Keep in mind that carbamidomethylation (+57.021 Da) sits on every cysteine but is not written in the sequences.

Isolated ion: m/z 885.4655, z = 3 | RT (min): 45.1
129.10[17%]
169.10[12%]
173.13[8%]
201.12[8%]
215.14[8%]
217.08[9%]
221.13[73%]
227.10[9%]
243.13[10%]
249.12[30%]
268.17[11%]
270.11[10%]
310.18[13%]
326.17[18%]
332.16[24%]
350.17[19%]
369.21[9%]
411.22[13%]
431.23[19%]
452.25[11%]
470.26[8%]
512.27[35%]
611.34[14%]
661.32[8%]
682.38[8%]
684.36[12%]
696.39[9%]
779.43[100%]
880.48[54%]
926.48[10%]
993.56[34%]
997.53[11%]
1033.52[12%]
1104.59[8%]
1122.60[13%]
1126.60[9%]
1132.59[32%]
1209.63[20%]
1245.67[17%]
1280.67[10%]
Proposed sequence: no confident match
Measured neutral mass: 2653.375 Da

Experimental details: Source organism: Homo sapiens. Proteolysis: trypsin. The measurements used Orbitrap Fusion Lumos as the mass spectrometer and HCD for fragmentation.